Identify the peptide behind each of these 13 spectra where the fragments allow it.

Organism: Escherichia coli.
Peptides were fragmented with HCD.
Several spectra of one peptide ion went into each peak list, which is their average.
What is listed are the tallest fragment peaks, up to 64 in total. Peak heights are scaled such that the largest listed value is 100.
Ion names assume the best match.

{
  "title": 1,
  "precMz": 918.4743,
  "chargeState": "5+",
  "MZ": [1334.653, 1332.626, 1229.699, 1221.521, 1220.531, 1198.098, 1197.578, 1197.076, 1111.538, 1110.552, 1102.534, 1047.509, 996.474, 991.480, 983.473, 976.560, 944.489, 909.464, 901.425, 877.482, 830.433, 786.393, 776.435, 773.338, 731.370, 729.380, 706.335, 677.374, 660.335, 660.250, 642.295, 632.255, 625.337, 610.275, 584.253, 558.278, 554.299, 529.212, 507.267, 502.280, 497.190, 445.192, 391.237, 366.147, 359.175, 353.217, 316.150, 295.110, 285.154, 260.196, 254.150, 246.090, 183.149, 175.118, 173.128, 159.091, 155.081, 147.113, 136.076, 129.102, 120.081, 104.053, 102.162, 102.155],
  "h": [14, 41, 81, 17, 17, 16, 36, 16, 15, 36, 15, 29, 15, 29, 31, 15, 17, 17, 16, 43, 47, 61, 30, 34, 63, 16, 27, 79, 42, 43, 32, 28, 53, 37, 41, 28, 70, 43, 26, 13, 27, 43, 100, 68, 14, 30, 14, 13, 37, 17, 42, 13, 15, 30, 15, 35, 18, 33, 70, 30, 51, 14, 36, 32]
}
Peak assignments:
m/z 104.053: imm. M
m/z 120.081: imm. F
m/z 175.118: y1
m/z 254.150: int PGV
m/z 285.154: b3
m/z 316.150: int VTD
m/z 353.217: int PGVV
m/z 507.267: y4
m/z 660.335: y6-NH3
m/z 677.374: y6
m/z 776.435: y7
m/z 877.482: y8
m/z 976.560: y9
m/z 1102.534: b21-H2O^2
m/z 1111.538: b21^2
m/z 1229.699: y12
Interpretation: QGVVTDN(+0.98)GN(+0.98)VILDVHGMEILDPIAMENAINAIPGVVTVGLFANR
Estimated confidence: 0.30
Competing matches: QGVVTDN(+0.98)GNVILDVHGMEILDPIAMEN(+0.98)AINAIPGVVTVGLFANR (0.10); QGVVTDN(+0.98)GNVILDVHGMEILDPIAMENAIN(+0.98)AIPGVVTVGLFANR (0.10)
Positional isomers that this scan does not fully resolve.

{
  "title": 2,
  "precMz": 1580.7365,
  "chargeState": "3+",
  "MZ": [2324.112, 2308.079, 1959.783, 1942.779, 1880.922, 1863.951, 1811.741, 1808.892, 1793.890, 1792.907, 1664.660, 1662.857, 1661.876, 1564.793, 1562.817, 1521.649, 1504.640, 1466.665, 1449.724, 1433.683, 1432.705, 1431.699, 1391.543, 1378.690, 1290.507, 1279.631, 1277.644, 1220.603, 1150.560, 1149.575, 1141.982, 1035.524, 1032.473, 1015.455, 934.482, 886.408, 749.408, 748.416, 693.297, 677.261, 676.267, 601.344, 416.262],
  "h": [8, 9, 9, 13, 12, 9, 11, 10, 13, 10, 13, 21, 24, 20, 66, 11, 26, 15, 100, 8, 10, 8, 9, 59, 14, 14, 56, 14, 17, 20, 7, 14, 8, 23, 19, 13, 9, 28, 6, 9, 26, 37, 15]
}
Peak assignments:
m/z 416.262: y4
m/z 601.344: y6
m/z 676.267: b6-NH3
m/z 677.261: b6-NH3+i
m/z 693.297: b6
m/z 748.416: y7
m/z 749.408: y7+i
m/z 886.408: b8-NH3
m/z 934.482: y8
m/z 1015.455: b9-NH3
m/z 1032.473: b9
m/z 1035.524: y9
m/z 1149.575: y10
m/z 1150.560: y10+i
m/z 1220.603: y11
m/z 1277.644: y12
m/z 1290.507: b11-NH3
m/z 1378.690: y13
m/z 1391.543: b12-NH3
m/z 1431.699: y14-H2O
m/z 1432.705: y14-NH3
m/z 1449.724: y14
m/z 1504.640: b13-NH3
m/z 1521.649: b13
m/z 1562.817: y15
m/z 1661.876: y16
m/z 1662.857: y16+i
m/z 1664.660: b14-NH3
m/z 1792.907: y17
m/z 1793.890: y17+i
m/z 1811.741: b15-NH3
m/z 1863.951: y18
Interpretation: QPEHSNPLEC(+57.02)DTLC(+57.02)FM(+15.99)GTTVVSGTAQAMVIATGANTWFGQLAGR
Estimated confidence: 0.65
Competing matches: QPEHSNPLEC(+57.02)DTLC(+57.02)FMGTTVVSGTAQAM(+15.99)VIATGANTWFGQLAGR (0.20)
Positional isomers that this scan does not fully resolve.

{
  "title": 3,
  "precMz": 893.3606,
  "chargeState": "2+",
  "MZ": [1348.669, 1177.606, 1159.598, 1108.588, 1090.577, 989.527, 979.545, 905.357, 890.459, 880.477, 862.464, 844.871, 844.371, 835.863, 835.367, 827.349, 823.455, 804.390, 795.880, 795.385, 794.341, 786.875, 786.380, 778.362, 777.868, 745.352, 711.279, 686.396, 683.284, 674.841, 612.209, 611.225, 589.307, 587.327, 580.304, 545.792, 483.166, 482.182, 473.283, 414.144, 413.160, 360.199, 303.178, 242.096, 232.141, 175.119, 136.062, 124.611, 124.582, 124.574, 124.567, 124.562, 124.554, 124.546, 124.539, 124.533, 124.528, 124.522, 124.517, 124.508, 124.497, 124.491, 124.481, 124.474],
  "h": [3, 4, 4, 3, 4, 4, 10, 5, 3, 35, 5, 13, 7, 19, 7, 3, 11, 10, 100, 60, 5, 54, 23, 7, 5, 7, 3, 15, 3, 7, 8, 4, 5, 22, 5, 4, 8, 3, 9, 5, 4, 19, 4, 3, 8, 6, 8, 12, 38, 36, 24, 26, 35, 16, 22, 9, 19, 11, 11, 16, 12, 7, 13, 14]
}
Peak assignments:
m/z 175.119: y1
m/z 232.141: y2
m/z 242.096: b2-H2O
m/z 303.178: y3
m/z 360.199: y4
m/z 413.160: b4-H2O
m/z 414.144: b4-NH3
m/z 473.283: y5
m/z 587.327: y6
m/z 686.396: y7
m/z 844.371: precursor-H3PO4^2
m/z 844.871: precursor-H3PO4^2+i
Interpretation: QMGNS(+79.97)EVGH(+79.97)VNLGAGR
Estimated confidence: 0.90

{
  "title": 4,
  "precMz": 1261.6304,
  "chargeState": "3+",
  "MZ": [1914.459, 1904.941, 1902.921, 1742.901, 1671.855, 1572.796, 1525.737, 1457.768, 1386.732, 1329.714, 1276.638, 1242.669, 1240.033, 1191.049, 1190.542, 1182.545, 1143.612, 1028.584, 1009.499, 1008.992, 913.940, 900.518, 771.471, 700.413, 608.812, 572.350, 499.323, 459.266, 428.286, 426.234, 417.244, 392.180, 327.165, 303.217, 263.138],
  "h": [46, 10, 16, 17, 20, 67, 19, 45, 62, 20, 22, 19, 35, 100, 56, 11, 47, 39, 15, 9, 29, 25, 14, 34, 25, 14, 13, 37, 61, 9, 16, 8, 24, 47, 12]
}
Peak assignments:
m/z 459.266: y4
m/z 572.350: y5
m/z 700.413: y6
m/z 900.518: y8
m/z 1028.584: y9
m/z 1143.612: y10
m/z 1242.669: y11
m/z 1329.714: y12
m/z 1386.732: y13
m/z 1457.768: y14
m/z 1572.796: y15
m/z 1671.855: y16
m/z 1742.901: y17
m/z 1902.921: y18
Interpretation: PTTVN(+0.98)GGTVHFKGEVVNAAC(+57.02)AVDAGSVDQTVQLGQVR
Estimated confidence: 0.80
Competing matches: PTTVNGGTVHFKGEVVN(+0.98)AAC(+57.02)AVDAGSVDQTVQLGQVR (0.05)
Positional isomers that this scan does not fully resolve.

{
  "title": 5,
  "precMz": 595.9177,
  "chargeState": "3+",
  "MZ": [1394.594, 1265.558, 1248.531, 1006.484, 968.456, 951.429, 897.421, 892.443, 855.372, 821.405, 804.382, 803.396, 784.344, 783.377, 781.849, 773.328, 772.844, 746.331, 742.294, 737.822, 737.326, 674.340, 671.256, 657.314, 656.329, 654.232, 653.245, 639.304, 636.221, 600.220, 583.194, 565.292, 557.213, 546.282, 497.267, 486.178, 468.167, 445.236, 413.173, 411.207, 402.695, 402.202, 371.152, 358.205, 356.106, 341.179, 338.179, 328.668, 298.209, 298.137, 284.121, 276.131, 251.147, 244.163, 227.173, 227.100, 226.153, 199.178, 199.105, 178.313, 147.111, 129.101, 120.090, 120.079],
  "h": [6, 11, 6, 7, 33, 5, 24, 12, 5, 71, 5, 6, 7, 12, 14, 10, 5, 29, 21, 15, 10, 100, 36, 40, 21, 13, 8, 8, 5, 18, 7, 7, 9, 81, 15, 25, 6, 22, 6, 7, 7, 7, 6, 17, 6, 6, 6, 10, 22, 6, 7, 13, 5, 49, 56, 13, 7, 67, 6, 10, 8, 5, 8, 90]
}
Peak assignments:
m/z 120.079: imm. F
m/z 129.101: y1-H2O
m/z 147.111: y1
m/z 356.106: b3
m/z 565.292: y5
m/z 773.328: y14^2
m/z 783.377: y7
m/z 897.421: y8
Interpretation: Q(-17.03)EDANFSNNAM(+15.99)AEAFK
Estimated confidence: 0.90

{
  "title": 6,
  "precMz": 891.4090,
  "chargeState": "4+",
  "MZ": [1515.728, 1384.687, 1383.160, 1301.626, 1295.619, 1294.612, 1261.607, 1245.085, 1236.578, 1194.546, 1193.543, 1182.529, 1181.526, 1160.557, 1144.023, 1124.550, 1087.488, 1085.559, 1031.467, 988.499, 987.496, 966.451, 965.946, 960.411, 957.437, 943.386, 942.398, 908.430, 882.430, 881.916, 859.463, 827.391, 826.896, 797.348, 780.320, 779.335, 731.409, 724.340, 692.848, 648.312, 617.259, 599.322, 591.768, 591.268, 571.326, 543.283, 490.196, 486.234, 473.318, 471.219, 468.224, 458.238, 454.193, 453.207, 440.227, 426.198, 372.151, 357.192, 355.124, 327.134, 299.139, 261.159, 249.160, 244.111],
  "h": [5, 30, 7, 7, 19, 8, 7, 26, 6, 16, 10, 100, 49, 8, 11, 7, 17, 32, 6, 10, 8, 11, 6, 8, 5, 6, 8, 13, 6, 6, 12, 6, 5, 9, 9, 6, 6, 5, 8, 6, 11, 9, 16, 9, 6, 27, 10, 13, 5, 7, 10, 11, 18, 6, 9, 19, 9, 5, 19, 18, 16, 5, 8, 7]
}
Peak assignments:
m/z 355.124: b3-NH3
m/z 372.151: b3
m/z 426.198: int VYY
m/z 453.207: b4-H2O
m/z 454.193: b4-NH3
m/z 471.219: b4
m/z 473.318: y4
m/z 490.196: int YYY
m/z 543.283: y10^2
m/z 617.259: b5-NH3
m/z 692.848: y13^2
m/z 731.409: y6
m/z 779.335: b6-H2O
m/z 780.320: b6-NH3
m/z 797.348: b6
m/z 826.896: y15^2
m/z 827.391: y15^2+i
m/z 859.463: y8
m/z 908.430: y16^2
m/z 942.398: b7-H2O
m/z 943.386: b7-NH3
m/z 957.437: y17-NH3^2
m/z 960.411: b7
m/z 965.946: y17^2
m/z 966.451: y17^2+i
m/z 988.499: y9
m/z 1031.467: y26^3
m/z 1085.559: y10
m/z 1384.687: y13
m/z 1515.728: y14
Interpretation: QENVYYYITTLN(+0.98)EN(+0.98)YHMPAMPEGAEEGIRK
Estimated confidence: 0.85

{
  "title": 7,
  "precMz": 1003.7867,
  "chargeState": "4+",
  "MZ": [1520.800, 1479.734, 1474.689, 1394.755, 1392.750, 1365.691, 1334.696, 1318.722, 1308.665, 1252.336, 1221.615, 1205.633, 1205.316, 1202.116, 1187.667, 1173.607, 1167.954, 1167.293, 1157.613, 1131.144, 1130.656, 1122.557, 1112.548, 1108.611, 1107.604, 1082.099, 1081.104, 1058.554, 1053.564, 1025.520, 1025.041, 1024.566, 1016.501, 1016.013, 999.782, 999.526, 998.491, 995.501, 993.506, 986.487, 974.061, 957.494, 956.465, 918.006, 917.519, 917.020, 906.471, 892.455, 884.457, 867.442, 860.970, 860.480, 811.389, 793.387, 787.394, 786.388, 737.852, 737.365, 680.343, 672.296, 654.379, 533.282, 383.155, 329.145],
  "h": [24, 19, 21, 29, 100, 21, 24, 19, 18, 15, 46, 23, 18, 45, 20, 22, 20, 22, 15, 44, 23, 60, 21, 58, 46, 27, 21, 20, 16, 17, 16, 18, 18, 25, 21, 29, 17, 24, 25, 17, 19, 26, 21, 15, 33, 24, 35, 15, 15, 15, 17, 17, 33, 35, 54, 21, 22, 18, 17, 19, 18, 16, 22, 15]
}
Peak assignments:
m/z 329.145: b3
m/z 383.155: b4-NH3
m/z 654.379: y6
m/z 680.343: b8-H2O
m/z 737.852: b16-H2O^2
m/z 811.389: b17-H2O^2
m/z 860.480: y16^2
m/z 860.970: y16^2+i
m/z 906.471: b27^3
m/z 917.020: y17^2
m/z 917.519: y17^2+i
m/z 918.006: y17^2+2i
m/z 999.526: precursor-NH3^4
m/z 999.782: precursor-NH3^4+i
m/z 1025.520: b21-NH3^2
m/z 1053.564: y10
m/z 1081.104: y20^2
m/z 1130.656: y21^2
m/z 1131.144: y21^2+i
m/z 1167.293: y34^3
m/z 1173.607: b24-H2O^2
m/z 1252.336: y37^3
m/z 1392.750: y13
m/z 1474.689: b16-H2O
Interpretation: QEAALGAGAAHSEALN(+0.98)FIVNTILAQKPELSAQLTAIGHR
Estimated confidence: 0.50
Competing matches: QEAALGAGAAHSEALNFIVN(+0.98)TILAQKPELSAQLTAIGHR (0.40)
Positional isomers that this scan does not fully resolve.

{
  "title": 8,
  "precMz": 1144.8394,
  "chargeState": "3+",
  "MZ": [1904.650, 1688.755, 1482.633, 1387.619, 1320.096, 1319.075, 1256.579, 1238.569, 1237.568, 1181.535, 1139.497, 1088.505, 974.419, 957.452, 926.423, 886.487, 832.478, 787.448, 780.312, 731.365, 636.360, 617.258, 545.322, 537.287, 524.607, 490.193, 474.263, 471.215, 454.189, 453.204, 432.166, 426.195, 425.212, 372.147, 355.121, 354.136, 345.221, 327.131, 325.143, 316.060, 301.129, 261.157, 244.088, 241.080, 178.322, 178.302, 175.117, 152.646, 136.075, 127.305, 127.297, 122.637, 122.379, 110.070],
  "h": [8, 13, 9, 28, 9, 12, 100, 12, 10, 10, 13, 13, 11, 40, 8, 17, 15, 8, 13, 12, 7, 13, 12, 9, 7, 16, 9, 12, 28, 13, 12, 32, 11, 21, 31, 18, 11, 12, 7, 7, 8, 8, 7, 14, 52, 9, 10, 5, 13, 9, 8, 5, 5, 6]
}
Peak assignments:
m/z 110.070: imm. H
m/z 136.075: imm. Y
m/z 175.117: y1
m/z 241.080: b2
m/z 244.088: int EN
m/z 301.129: int YH
m/z 327.131: a3
m/z 345.221: y3
m/z 355.121: b3
m/z 426.195: a4
m/z 454.189: b4
m/z 474.263: y4
m/z 490.193: int YYY
m/z 617.258: b5
m/z 731.365: y7
m/z 780.312: b6
m/z 957.452: y9
m/z 974.419: y17^2
m/z 1088.505: y10
m/z 1139.497: b9-H2O
m/z 1238.569: y12-H2O
m/z 1256.579: y12
Interpretation: Q(-17.03)ENVYYYITTLNEN(+0.98)YHM(+15.99)PAMPEGAEEGIR
Estimated confidence: 0.60
Competing matches: Q(-17.03)ENVYYYITTLN(+0.98)ENYHM(+15.99)PAMPEGAEEGIR (0.25)
Positional isomers that this scan does not fully resolve.

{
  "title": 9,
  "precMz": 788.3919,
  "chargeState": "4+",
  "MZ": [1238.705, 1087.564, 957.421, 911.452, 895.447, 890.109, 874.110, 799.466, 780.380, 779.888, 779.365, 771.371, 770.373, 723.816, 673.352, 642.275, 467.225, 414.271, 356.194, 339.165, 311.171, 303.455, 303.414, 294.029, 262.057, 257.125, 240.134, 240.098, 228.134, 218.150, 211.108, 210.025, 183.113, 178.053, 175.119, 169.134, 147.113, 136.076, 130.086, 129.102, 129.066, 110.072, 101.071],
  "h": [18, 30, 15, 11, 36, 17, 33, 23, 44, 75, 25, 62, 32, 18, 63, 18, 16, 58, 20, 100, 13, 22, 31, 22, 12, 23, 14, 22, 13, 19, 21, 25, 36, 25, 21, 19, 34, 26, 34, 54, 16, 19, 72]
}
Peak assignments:
m/z 101.071: imm. Q
m/z 110.072: imm. H
m/z 129.102: y1-H2O
m/z 130.086: y1-NH3
m/z 136.076: imm. Y
m/z 147.113: y1
m/z 183.113: a2
m/z 211.108: b2
m/z 218.150: y2
m/z 311.171: a3
m/z 339.165: b3
m/z 356.194: int VQQ
m/z 414.271: y4
m/z 467.225: b4
m/z 799.466: y7
m/z 895.447: y23^3
m/z 1238.705: y11
Interpretation: Q(-17.03)VQQPVM(+15.99)DRYQQHGM(+15.99)APLTQEQKPVAK
Estimated confidence: 0.90

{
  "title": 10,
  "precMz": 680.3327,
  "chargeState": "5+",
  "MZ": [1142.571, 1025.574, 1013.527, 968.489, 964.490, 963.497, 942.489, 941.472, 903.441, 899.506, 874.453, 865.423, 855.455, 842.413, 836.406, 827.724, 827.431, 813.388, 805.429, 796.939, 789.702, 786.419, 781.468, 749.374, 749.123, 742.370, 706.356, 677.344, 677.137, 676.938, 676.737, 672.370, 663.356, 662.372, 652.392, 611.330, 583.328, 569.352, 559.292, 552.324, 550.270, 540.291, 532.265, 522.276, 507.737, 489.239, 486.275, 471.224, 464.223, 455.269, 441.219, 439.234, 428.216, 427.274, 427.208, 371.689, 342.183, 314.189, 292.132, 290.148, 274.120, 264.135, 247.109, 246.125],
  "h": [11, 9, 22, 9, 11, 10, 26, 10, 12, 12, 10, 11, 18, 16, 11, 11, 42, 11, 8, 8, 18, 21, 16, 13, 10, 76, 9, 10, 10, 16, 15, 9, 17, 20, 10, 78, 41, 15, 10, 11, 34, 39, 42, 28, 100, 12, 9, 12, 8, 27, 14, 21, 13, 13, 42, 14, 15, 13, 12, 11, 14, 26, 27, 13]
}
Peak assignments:
m/z 264.135: a2
m/z 274.120: b2-H2O
m/z 290.148: y2
m/z 292.132: b2
m/z 371.689: y6^2
m/z 427.208: y3
m/z 428.216: y3+i
m/z 489.239: b4-NH3
m/z 522.276: y4-H2O
m/z 540.291: y4
m/z 559.292: b5-H2O
m/z 611.330: y5
m/z 672.370: b6-H2O
m/z 676.737: precursor-H2O^5
m/z 676.938: precursor-NH3^5
m/z 677.137: precursor-NH3^5+i
m/z 677.344: precursor-NH3^5+2i
m/z 742.370: y6
m/z 789.702: y19^3
m/z 842.413: y14^2
m/z 855.455: y7
m/z 903.441: y22^3
m/z 942.489: y8
m/z 1013.527: y9
m/z 1142.571: y10
Interpretation: QYITALN(+0.98)IIHYMHDKYSYEASLMALHDR
Estimated confidence: 0.99

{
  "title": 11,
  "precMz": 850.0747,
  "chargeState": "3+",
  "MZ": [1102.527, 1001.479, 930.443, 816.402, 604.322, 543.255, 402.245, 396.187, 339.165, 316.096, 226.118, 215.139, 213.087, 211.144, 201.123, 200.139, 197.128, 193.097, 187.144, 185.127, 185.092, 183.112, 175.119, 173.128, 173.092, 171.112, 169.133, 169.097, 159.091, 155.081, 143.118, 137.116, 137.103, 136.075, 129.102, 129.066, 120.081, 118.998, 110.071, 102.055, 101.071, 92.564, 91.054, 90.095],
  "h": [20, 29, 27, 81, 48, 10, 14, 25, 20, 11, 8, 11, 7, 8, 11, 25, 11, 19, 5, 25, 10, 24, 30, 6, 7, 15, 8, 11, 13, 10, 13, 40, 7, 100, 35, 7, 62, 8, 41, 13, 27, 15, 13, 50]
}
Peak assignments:
m/z 101.071: a1
m/z 102.055: imm. E
m/z 120.081: imm. F
m/z 155.081: int TA-H2O
m/z 173.092: int TA
m/z 173.128: int SL-CO
m/z 175.119: y1
m/z 183.112: int SL-H2O
m/z 185.092: int PD-CO
m/z 187.144: int LT-CO
m/z 197.128: int LT-H2O
m/z 200.139: a2
m/z 201.123: int SL
m/z 213.087: int PD
m/z 215.139: int LT
m/z 316.096: int PDC
m/z 339.165: b3-NH3
m/z 396.187: b4-NH3
m/z 402.245: y3
m/z 543.255: b5-NH3
m/z 604.322: y5
m/z 816.402: y7
m/z 930.443: y8
m/z 1001.479: y9
m/z 1102.527: y10
Interpretation: QVQGFEIN(+0.98)GNTGSLTANPDCVINR
Estimated confidence: 0.75
Competing matches: QVQGFEINGN(+0.98)TGSLTANPDCVINR (0.15)
Positional isomers that this scan does not fully resolve.

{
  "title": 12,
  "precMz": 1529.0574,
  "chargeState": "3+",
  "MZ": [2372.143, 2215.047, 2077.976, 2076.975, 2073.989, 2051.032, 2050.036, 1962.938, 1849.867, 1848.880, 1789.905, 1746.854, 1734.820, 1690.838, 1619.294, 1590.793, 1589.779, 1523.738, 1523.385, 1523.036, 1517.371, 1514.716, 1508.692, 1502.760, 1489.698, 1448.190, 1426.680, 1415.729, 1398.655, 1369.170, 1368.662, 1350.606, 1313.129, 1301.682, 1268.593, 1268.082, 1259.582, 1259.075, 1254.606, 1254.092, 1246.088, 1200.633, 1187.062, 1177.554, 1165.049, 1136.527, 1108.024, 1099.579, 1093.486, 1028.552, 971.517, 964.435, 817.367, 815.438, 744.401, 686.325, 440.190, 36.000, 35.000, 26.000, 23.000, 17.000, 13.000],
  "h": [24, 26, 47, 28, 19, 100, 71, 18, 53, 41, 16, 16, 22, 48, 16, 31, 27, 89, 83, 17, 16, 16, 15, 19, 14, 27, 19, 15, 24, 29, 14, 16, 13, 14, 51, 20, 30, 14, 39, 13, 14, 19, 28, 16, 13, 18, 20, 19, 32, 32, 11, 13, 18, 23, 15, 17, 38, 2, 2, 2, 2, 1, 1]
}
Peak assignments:
m/z 440.190: b4
m/z 686.325: b6
m/z 744.401: y8
m/z 815.438: y9
m/z 817.367: b7
m/z 964.435: b8
m/z 971.517: y11
m/z 1028.552: y12
m/z 1093.486: b9
m/z 1099.579: y13
m/z 1108.024: b20^2
m/z 1136.527: b21^2
m/z 1177.554: y25-NH3^2
m/z 1187.062: b22^2
m/z 1200.633: y14
m/z 1246.088: y26-NH3^2
m/z 1254.606: y26^2
m/z 1259.582: b23-H2O^2
m/z 1268.593: b23^2
m/z 1301.682: y15
m/z 1350.606: b12
m/z 1368.662: y28^2
m/z 1369.170: y28^2+i
m/z 1398.655: b25^2
m/z 1415.729: y16
m/z 1448.190: b26^2
m/z 1489.698: b27-H2O^2
m/z 1502.760: y17
m/z 1508.692: b14
m/z 1523.036: precursor-H2O^3
m/z 1523.385: precursor-NH3^3
m/z 1523.738: precursor-NH3^3+i
m/z 1589.779: y18
m/z 1590.793: y18+i
m/z 1690.838: y19
m/z 1734.820: b16
m/z 1746.854: y36^2
m/z 1789.905: y20
m/z 1849.867: b17
m/z 1962.938: b18
m/z 2050.036: y22
m/z 2051.032: y22+i
m/z 2077.976: b19
m/z 2215.047: b20
Interpretation: Q(-17.03)RGDFVMFEGAQ(+0.98)GTLLDIDHGTYPYVTSSNTTAGGVATGSGLGPR
Estimated confidence: 0.99

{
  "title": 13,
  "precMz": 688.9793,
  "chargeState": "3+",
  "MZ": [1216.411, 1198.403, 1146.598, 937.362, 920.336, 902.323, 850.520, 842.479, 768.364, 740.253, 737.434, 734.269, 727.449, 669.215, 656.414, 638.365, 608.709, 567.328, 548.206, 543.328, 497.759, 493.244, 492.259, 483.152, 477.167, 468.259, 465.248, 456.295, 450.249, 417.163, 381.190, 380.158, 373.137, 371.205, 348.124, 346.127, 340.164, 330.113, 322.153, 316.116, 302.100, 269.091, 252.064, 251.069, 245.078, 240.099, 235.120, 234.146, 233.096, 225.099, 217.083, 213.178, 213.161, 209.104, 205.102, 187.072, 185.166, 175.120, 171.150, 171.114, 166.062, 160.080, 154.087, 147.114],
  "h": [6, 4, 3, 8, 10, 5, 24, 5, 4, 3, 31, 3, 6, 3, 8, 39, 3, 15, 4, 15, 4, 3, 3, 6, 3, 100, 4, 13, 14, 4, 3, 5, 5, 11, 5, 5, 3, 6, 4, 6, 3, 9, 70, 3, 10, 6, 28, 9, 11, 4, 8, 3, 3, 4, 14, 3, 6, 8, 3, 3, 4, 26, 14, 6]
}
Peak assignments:
m/z 175.120: y1
m/z 240.099: b2-NH3
m/z 456.295: y4
m/z 543.328: y5
m/z 656.414: y6
m/z 727.449: y7
m/z 768.364: b7-H3PO4
m/z 842.479: y8
Interpretation: QQAS(+79.97)LEEQN(+0.98)NDALSPAIR
Estimated confidence: 0.50
Competing matches: QQAS(+79.97)LEEQNN(+0.98)DALSPAIR (0.40)
Positional isomers that this scan does not fully resolve.